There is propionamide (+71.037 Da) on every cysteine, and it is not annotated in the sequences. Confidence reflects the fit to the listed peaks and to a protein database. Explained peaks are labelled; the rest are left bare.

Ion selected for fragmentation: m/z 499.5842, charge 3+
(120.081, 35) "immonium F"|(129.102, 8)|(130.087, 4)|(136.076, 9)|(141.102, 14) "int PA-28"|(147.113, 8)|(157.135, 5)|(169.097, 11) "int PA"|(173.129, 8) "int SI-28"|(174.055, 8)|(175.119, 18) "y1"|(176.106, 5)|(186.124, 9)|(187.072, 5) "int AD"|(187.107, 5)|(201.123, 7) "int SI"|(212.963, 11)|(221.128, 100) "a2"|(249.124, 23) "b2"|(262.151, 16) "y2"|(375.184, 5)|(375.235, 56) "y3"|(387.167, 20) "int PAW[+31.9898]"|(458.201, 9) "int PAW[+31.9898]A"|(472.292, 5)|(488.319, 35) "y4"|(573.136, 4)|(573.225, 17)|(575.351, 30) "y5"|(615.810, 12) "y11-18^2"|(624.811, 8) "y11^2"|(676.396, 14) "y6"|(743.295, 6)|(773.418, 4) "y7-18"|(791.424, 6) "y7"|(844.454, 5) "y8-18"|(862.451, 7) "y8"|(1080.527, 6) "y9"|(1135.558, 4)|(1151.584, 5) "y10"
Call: TFPAW[+31.9898]ADTSILSR
Estimated confidence: 0.90
Chemical formula: C67H101N17O22
Precursor mass error: +0.0 ppm
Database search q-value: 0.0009
Observed mass: 1495.731 Da

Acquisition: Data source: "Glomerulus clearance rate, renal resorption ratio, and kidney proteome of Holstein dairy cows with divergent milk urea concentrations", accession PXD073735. Sample: Bos taurus. Experimental condition: strain: German Holstein; material: kidney cortex and medulla; medium: total mixed ration, 15% crude protein. Proteolysis was carried out with trypsin. For these measurements the instrument was Q Exactive HF.